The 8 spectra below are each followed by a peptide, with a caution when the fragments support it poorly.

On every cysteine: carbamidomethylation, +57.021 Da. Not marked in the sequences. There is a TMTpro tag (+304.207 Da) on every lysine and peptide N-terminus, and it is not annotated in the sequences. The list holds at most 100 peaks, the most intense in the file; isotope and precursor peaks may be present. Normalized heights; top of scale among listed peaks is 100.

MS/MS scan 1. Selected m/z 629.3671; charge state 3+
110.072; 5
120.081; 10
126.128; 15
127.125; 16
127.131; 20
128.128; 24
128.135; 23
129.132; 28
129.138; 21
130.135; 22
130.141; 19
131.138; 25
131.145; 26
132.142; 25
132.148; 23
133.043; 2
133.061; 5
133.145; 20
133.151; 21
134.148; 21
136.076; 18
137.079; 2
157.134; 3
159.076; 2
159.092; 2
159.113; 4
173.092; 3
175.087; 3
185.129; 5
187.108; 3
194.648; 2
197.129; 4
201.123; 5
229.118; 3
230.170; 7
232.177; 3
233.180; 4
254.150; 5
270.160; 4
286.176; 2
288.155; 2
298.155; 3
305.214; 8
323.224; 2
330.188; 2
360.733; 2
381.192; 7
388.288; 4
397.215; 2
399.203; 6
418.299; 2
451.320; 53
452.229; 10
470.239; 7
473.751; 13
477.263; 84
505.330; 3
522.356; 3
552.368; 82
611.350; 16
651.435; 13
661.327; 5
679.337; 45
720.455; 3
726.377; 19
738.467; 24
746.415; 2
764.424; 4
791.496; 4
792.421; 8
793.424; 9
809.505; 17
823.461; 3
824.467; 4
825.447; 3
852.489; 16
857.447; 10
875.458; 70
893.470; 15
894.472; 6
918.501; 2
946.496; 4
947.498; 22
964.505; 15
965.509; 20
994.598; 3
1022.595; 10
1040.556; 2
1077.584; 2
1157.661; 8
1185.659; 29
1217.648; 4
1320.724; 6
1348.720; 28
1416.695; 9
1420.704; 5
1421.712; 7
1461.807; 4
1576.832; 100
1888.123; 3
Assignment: GDW[Oxidation]ITAIASVTK, probability 90%
Ions assigned: 126.128 reporter, 127.125 reporter, 127.131 reporter, 128.128 reporter, 128.135 reporter, 129.132 reporter, 129.138 reporter, 130.135 reporter, 130.141 reporter, 131.138 reporter, 131.145 reporter, 132.142 reporter, 132.148 reporter, 133.145 reporter, 133.151 reporter, 134.148 reporter, 157.134 int. AI-CO, 159.076 int. AS, 159.092 Imm-W, 159.113 int. SV-CO, 173.092 int. TA, 185.129 int. AI, 187.108 int. SV, 201.123 int. VT, 286.176 int. ITA, 288.155 int. SVT, 305.214 tag ion, 360.733 y4-H2O++, 451.320 y1, 477.263 b2, 552.368 y2, 651.435 y3, 661.327 b3-H2O, 679.337 b3, 720.455 y4-H2O, 738.467 y4, 764.424 a4, 791.496 y5-H2O, 792.421 b4, 809.505 y5, 875.458 b5-H2O, 893.470 b5, 894.472 b5 isotope, 946.496 b6-H2O, 964.505 b6, 1077.584 b7, 1217.648 b9-H2O

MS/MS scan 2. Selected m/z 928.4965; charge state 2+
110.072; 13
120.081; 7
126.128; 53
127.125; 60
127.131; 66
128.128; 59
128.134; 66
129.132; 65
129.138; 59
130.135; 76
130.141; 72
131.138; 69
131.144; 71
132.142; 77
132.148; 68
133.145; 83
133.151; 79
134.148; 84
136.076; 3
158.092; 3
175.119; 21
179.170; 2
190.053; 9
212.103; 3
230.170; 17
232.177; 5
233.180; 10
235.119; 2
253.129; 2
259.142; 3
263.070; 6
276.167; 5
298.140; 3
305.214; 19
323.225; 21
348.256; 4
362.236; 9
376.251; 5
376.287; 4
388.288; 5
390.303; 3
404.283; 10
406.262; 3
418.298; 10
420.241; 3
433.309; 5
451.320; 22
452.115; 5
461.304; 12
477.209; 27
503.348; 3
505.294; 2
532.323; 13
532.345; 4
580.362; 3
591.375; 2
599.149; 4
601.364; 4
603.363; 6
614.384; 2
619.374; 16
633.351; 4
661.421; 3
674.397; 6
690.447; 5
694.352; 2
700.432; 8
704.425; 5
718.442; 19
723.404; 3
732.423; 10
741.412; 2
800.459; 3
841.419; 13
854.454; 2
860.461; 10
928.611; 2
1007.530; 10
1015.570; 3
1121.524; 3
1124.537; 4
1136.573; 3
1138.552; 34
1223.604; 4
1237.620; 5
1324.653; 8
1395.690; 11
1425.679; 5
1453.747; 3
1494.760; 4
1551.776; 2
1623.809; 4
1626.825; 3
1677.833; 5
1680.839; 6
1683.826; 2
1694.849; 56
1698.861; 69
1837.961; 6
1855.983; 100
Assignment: GVASVPAEFSIW[Dioxidation]TR, probability 90%
Ions assigned: 120.081 Imm-F, 126.128 reporter, 127.125 reporter, 127.131 reporter, 128.128 reporter, 128.134 reporter, 129.132 reporter, 129.138 reporter, 130.135 reporter, 130.141 reporter, 131.138 reporter, 131.144 reporter, 132.142 reporter, 132.148 reporter, 133.145 reporter, 133.151 reporter, 134.148 reporter, 158.092 y1-NH3, 175.119 y1, 259.142 y2-NH3, 276.167 y2, 298.140 int. PAE, 305.214 tag ion, 362.236 b1, 433.309 a2, 461.304 b2, 477.209 y3-NH3, 532.345 b3, 591.375 a4, 601.364 b4-H2O, 619.374 b4, 690.447 a5, 694.352 y5, 700.432 b5-H2O, 718.442 b5, 841.419 y6, 1015.570 b8, 1121.524 y9-NH3, 1138.552 y9, 1237.620 y10, 1324.653 y11, 1395.690 y12, 1494.760 y13, 1855.983 parent

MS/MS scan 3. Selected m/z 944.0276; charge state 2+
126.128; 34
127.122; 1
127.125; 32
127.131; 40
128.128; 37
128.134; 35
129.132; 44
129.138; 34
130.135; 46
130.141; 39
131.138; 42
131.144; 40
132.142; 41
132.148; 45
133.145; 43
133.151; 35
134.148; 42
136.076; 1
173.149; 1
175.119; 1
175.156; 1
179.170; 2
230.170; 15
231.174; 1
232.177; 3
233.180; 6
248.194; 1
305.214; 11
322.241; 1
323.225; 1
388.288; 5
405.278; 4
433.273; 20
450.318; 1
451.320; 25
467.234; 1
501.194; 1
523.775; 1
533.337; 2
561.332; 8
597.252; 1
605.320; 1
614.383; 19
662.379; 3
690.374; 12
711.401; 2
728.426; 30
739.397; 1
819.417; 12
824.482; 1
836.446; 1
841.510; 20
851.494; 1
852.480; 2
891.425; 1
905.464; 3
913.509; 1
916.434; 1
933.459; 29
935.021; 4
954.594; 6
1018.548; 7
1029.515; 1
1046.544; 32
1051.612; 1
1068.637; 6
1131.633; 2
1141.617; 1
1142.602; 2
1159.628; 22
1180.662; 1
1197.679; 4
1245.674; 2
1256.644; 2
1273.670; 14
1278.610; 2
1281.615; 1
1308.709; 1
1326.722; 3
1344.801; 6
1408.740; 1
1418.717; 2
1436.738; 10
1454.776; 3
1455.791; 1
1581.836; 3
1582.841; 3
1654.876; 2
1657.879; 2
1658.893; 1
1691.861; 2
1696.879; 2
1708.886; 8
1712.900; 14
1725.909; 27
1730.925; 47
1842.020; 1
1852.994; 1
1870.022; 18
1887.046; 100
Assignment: QQEQ[Deamidated]NIINYK, probability 99%
Ions assigned: 126.128 reporter, 127.122 reporter, 127.125 reporter, 127.131 reporter, 128.128 reporter, 128.134 reporter, 129.132 reporter, 129.138 reporter, 130.135 reporter, 130.141 reporter, 131.138 reporter, 131.144 reporter, 132.142 reporter, 132.148 reporter, 133.145 reporter, 133.151 reporter, 134.148 reporter, 136.076 Imm-Y, 305.214 tag ion, 405.278 a1, 433.273 b1, 451.320 y1, 501.194 int. QEQ[Deamidated]N, 533.337 a2, 561.332 b2, 614.383 y2, 662.379 a3, 690.374 b3, 711.401 y3-NH3, 728.426 y3, 819.417 b4, 824.482 y4-NH3, 841.510 y4, 905.464 a5, 916.434 b5-NH3, 933.459 b5, 935.021 parent-H2O++, 954.594 y5, 1018.548 a6, 1029.515 b6-NH3, 1046.544 b6, 1051.612 y6-NH3, 1068.637 y6, 1131.633 a7, 1141.617 b7-H2O, 1142.602 b7-NH3, 1159.628 b7, 1180.662 y7-NH3, 1197.679 y7, 1245.674 a8, 1256.644 b8-NH3, 1273.670 b8, 1308.709 y8-H2O, 1326.722 y8, 1408.740 a9, 1418.717 b9-H2O, 1436.738 b9, 1454.776 y9, 1455.791 y9 isotope, 1887.046 parent

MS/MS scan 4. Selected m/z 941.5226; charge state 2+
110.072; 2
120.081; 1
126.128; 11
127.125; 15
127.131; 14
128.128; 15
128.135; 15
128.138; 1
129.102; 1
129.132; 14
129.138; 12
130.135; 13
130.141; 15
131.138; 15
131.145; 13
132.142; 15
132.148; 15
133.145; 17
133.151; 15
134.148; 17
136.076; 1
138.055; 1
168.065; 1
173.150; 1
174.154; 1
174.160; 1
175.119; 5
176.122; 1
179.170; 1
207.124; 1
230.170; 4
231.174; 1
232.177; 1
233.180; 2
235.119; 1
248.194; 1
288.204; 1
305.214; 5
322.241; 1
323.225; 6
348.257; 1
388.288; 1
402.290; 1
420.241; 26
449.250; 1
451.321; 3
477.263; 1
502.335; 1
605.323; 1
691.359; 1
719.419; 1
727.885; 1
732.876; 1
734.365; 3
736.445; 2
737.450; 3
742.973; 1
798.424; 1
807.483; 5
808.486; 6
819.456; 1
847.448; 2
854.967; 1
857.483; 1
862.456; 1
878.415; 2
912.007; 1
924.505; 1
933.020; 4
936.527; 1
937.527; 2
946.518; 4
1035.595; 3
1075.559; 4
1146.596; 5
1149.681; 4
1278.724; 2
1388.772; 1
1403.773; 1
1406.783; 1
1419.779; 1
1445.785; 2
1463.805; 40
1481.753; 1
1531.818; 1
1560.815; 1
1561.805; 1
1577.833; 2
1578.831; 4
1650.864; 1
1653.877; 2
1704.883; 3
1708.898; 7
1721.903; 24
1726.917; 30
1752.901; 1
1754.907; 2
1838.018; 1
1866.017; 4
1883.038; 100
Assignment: N[Deamidated]GQELVEAPHTLIR, probability 99%
Ions assigned: 110.072 Imm-H, 126.128 reporter, 127.125 reporter, 127.131 reporter, 128.128 reporter, 128.135 reporter, 128.138 reporter, 129.132 reporter, 129.138 reporter, 130.135 reporter, 130.141 reporter, 131.138 reporter, 131.145 reporter, 132.142 reporter, 132.148 reporter, 133.145 reporter, 133.151 reporter, 134.148 reporter, 175.119 y1, 176.122 y1 isotope, 288.204 y2, 305.214 tag ion, 420.241 b1, 449.250 int. PHTL, 477.263 b2, 502.335 y4, 605.323 b3, 719.419 y6-NH3, 734.365 b4, 736.445 y6, 807.483 y7, 819.456 a5, 847.448 b5, 936.527 y8, 937.527 y8 isotope, 946.518 b6, 1035.595 y9, 1075.559 b7, 1146.596 b8, 1445.785 y13-NH3, 1481.753 b11

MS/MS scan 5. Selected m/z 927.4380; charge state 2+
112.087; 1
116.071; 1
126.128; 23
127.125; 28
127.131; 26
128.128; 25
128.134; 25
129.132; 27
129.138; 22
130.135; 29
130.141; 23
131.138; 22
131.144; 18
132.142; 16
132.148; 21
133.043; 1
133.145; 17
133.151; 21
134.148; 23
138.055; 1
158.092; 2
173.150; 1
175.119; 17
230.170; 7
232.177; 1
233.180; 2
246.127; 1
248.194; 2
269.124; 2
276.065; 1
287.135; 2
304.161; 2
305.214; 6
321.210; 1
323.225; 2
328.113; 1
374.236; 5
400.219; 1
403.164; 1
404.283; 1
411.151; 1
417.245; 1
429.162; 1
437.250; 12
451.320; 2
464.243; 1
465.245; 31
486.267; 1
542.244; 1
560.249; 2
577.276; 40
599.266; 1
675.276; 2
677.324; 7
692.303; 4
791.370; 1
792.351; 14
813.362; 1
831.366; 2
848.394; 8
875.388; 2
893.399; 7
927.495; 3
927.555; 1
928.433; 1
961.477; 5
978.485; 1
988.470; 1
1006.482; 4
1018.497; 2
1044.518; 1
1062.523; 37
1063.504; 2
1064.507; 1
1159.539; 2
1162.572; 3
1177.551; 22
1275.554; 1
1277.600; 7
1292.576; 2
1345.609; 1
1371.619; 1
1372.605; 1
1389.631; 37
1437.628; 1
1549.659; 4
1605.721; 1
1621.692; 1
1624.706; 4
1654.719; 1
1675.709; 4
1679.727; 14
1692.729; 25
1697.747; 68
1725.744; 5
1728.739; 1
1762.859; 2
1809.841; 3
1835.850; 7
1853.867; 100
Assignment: CPDN[Deamidated]TIGVDCLER, probability 99%
Ions assigned: 112.087 Imm-R-NH3, 126.128 reporter, 127.125 reporter, 127.131 reporter, 128.128 reporter, 128.134 reporter, 129.132 reporter, 129.138 reporter, 130.135 reporter, 130.141 reporter, 131.138 reporter, 131.144 reporter, 132.142 reporter, 132.148 reporter, 133.043 Imm-C(cam), 133.145 reporter, 133.151 reporter, 134.148 reporter, 158.092 y1-NH3, 175.119 y1, 276.065 int. DC, 287.135 y2-NH3, 304.161 y2, 305.214 tag ion, 328.113 int. PDN[Deamidated], 400.219 y3-NH3, 403.164 int. CLE, 417.245 y3, 429.162 int. PDN[Deamidated]T, 437.250 a1, 465.245 b1, 542.244 int. PDN[Deamidated]TI, 560.249 y4-NH3, 577.276 y4, 599.266 int. PDN[Deamidated]TIG, 675.276 y5-NH3, 677.324 b3, 692.303 y5, 791.370 y6, 792.351 b4, 831.366 y7-NH3, 848.394 y7, 875.388 b5-H2O, 893.399 b5, 961.477 y8, 978.485 a6, 988.470 b6-H2O, 1006.482 b6, 1044.518 y9-H2O, 1062.523 y9, 1063.504 b7, 1064.507 b7 isotope, 1159.539 y10-H2O, 1162.572 b8, 1177.551 y10, 1275.554 y11-NH3, 1277.600 b9, 1292.576 y11, 1371.619 y12-H2O, 1372.605 y12-NH3, 1389.631 y12, 1437.628 b10, 1853.867 parent

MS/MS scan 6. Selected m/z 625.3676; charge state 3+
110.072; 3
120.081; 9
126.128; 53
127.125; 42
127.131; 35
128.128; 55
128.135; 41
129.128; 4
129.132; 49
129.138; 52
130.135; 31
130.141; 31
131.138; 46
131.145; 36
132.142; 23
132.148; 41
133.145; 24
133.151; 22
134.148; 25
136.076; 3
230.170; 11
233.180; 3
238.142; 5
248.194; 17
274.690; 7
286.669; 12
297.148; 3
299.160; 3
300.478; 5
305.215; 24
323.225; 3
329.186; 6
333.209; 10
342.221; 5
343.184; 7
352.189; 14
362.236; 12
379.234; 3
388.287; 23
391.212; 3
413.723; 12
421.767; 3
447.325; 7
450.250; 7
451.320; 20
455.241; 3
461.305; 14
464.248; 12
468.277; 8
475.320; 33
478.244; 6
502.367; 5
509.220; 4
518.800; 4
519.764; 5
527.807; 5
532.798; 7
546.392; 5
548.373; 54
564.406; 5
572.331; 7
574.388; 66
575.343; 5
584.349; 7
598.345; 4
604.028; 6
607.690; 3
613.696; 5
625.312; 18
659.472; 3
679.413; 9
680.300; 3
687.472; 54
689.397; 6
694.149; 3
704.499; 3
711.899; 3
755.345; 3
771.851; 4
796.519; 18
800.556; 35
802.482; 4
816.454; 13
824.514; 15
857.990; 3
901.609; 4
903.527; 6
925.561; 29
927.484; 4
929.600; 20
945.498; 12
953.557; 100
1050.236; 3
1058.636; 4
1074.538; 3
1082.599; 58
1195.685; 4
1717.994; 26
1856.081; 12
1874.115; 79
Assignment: GIVLLEELMPK and an aluminium ion in place of three protons (+23.958 Da), position not fixed by the fragments, probability 90%
Ions assigned: 126.128 reporter, 127.125 reporter, 127.131 reporter, 128.128 reporter, 128.135 reporter, 129.128 reporter, 129.132 reporter, 129.138 reporter, 130.135 reporter, 130.141 reporter, 131.138 reporter, 131.145 reporter, 132.142 reporter, 132.148 reporter, 133.145 reporter, 133.151 reporter, 134.148 reporter, 274.690 y2++, 305.215 tag ion, 362.236 b1, 447.325 a2, 451.320 y1, 464.248 y5-H2O++, 475.320 b2, 509.220 int. LLEE[Cation:Al], 546.392 a3, 548.373 y2, 574.388 b3, 679.413 y3, 687.472 b4, 800.556 b5, 901.609 a6, 927.484 y5-H2O, 929.600 b6, 945.498 y5, 1074.538 y6, 1082.599 b7, 1195.685 b8

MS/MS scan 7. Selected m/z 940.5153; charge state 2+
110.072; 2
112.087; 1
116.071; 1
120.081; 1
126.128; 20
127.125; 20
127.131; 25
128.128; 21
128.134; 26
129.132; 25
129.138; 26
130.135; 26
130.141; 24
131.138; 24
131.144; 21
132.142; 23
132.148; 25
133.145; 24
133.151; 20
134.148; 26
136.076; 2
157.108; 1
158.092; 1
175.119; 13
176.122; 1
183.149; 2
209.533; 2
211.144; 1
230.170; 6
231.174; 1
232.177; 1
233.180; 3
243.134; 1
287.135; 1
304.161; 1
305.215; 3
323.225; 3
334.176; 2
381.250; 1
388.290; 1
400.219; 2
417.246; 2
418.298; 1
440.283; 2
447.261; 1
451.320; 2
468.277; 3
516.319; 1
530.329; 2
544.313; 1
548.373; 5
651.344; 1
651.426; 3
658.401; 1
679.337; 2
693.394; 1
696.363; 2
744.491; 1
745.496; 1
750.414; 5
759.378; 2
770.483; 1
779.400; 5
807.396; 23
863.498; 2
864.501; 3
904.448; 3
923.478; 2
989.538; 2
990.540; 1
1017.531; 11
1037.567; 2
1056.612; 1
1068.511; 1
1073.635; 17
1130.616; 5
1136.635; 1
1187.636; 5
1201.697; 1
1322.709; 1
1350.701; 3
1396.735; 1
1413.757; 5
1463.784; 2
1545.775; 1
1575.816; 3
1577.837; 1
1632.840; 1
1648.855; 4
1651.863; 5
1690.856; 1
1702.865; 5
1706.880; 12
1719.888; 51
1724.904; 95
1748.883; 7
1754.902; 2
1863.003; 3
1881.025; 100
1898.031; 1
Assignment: YD[Dehydrated]GGQPILGYILER, probability 85%
Ions assigned: 112.087 Imm-R-NH3, 126.128 reporter, 127.125 reporter, 127.131 reporter, 128.128 reporter, 128.134 reporter, 129.132 reporter, 129.138 reporter, 130.135 reporter, 130.141 reporter, 131.138 reporter, 131.144 reporter, 132.142 reporter, 132.148 reporter, 133.145 reporter, 133.151 reporter, 134.148 reporter, 136.076 Imm-Y, 157.108 y1-H2O, 158.092 y1-NH3, 175.119 y1, 176.122 y1 isotope, 287.135 y2-NH3, 304.161 y2, 305.215 tag ion, 334.176 int. LGY, 381.250 int. PILG, 400.219 y3-NH3, 417.246 y3, 440.283 a1, 447.261 int. ILGY, 468.277 b1, 530.329 y4, 544.313 int. PILGY, 651.344 a4, 679.337 b4, 693.394 y5, 750.414 y6, 779.400 a5, 807.396 b5, 863.498 y7, 904.448 b6, 989.538 a7, 990.540 a7 isotope, 1017.531 b7, 1056.612 y9-NH3, 1073.635 y9, 1130.616 b8, 1187.636 b9, 1201.697 y10, 1322.709 a10, 1350.701 b10, 1463.784 b11

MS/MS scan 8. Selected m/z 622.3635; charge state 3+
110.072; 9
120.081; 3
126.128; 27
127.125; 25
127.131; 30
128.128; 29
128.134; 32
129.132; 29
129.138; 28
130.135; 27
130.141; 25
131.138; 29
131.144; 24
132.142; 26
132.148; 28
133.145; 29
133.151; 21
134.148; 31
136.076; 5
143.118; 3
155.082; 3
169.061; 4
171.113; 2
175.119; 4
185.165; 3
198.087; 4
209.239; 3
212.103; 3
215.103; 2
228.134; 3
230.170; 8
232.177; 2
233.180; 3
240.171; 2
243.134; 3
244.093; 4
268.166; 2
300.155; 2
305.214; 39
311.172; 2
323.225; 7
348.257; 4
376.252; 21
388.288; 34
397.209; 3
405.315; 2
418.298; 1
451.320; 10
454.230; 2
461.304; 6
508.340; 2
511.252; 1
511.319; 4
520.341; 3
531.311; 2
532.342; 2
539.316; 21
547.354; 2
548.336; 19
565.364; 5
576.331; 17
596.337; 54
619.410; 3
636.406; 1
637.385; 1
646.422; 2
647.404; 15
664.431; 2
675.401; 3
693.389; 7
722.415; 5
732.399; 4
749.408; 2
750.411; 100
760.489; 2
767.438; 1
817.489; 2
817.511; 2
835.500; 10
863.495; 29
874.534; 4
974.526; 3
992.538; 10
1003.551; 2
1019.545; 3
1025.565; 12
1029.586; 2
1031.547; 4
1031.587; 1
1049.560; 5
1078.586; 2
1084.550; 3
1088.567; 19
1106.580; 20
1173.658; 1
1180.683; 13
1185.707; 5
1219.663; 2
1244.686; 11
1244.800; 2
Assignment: unidentified

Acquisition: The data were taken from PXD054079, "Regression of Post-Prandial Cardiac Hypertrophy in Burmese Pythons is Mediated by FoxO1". Taxon: Python bivittatus. Proteins were proteolysed with trypsin. Data were collected on Q Exactive HF-X. Fragment peaks have been charge-reduced to 1+ wherever their charge could be determined.